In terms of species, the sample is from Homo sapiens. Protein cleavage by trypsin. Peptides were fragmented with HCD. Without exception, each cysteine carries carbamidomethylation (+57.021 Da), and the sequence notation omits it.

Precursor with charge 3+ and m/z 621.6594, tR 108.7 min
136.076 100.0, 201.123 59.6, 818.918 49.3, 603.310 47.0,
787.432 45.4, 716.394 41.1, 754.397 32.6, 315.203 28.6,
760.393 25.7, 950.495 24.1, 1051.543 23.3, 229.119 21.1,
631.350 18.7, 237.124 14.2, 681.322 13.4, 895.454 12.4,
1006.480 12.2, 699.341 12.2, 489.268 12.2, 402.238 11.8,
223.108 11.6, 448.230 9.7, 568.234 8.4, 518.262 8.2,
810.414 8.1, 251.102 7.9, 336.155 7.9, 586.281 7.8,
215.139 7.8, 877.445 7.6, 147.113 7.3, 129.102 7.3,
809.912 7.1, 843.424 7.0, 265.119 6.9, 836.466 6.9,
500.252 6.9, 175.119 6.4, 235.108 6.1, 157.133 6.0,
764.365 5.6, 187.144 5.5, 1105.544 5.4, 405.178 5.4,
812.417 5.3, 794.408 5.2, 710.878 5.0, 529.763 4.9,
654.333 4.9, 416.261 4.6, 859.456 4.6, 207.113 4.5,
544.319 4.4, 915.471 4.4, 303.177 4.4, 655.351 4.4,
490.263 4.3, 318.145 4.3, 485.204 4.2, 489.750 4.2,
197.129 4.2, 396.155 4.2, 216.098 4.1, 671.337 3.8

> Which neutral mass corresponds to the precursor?
The neutral mass is 1861.956 Da, from (m/z − 1.00728) × 3.

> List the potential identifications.
YSYATLITYAINSSPAK (99%)

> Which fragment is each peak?
147.113: y1+
315.203: y3+
402.238: y4+
489.268: y5+
603.310: y6+
716.394: y7+
787.432: y8+
950.495: y9+
1051.543: y10+
251.102: b2+
485.204: b4+
699.341: b6+
812.417: b7+
129.102: y1-H2O+
201.123: y2-NH3+
586.281: y6-NH3+
396.155: b3-H2O+
681.322: b6-H2O+
794.408: b7-H2O+
895.454: b8-H2O+
223.108: a2+
671.337: a6+
187.144: internal TL-CO
197.129: internal TL-H2O
207.113: internal YA-CO
215.139: internal TL
235.108: internal YA
237.124: internal TY-CO
265.119: internal TY
318.145: internal YAT-H2O
336.155: internal YAT
136.076: immonium Y